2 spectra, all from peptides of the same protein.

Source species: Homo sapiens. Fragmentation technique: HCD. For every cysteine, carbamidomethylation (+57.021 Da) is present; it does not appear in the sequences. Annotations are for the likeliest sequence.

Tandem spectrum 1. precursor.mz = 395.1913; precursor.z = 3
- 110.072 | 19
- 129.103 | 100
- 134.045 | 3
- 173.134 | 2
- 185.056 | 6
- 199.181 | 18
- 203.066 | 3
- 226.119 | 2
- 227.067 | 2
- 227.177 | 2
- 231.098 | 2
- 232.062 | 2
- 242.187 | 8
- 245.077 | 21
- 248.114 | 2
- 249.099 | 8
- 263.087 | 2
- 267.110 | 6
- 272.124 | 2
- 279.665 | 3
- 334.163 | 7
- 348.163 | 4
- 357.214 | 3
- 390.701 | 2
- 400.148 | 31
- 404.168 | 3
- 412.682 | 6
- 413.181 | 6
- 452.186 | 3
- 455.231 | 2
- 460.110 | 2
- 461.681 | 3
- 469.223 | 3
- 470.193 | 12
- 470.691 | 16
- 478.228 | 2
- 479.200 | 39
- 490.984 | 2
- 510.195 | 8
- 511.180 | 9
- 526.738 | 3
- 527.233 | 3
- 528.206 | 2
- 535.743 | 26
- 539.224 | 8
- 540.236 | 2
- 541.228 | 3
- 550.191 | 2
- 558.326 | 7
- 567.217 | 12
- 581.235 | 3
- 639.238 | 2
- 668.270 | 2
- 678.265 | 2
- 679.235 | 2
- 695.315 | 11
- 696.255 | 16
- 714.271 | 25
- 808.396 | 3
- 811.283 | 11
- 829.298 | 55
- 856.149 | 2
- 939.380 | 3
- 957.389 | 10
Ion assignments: 829.298 y7 | 479.200 y8^2 | 400.148 y3 | 535.743 y9^2 | 714.271 y6 | 245.077 y2-H2O | 110.072 immonium H | 199.181 a2 | 696.255 y6-H2O | 470.691 y8-NH3^2 | 470.193 y8-H2O^2 | 811.283 y7-H2O | 957.389 y8 | 511.180 y4-NH3 | 242.187 int IK | 510.195 y4-H2O | 249.099 int HE-H2O | 267.110 int HE | 134.045 y1 | 357.214 int IKD | 526.738 y9-H2O^2 | 527.233 y9-NH3^2 | 939.380 y8-H2O | 528.206 y4 | 639.238 y5-H2O | 227.177 b2 | 263.087 y2
Call: IIKDGEQHED 99%

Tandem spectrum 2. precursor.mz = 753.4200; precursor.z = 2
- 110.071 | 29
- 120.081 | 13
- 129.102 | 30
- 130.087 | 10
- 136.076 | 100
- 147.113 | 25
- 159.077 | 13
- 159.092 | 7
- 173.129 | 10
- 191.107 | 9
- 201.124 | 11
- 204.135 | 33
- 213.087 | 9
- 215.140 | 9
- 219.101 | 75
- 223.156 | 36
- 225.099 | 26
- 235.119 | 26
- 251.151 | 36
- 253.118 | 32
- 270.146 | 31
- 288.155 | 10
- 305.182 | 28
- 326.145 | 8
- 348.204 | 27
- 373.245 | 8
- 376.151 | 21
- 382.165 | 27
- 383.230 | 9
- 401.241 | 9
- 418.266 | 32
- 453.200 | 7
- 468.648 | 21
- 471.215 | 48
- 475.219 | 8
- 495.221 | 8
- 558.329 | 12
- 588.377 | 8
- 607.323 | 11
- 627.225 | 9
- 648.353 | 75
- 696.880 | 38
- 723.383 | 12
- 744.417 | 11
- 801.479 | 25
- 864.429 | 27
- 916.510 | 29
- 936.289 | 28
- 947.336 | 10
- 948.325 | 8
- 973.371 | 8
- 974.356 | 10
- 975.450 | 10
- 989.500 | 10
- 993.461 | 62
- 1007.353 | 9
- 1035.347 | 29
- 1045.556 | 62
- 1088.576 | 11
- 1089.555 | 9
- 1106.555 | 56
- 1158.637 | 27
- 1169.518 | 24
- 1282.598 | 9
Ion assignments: 648.353 y13^2 | 1045.556 y11 | 696.880 y14^2 | 204.135 y2 | 418.266 y4 | 129.102 y1-H2O | 916.510 y10 | 110.071 immonium H | 305.182 y3 | 1158.637 y12 | 348.204 b3 | 801.479 y9 | 147.113 y1 | 1088.576 b11 | 744.417 precursor-H2O^2 | 989.500 b10 | 288.155 y3-NH3 | 130.087 y1-NH3 | 401.241 y9^2 | 588.377 y6 | 495.221 int HIEN(deam)
Call: LPHIEN(deam)GGVAVLTGK 99%

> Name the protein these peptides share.
Apoptosis-inducing factor 1, mitochondrial (AIFM1, O95831).

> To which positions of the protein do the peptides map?
LPHIENGGVAVLTGK (217-231), IIKDGEQHED (591-600).

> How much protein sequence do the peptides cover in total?
25 of 613 residues (4%).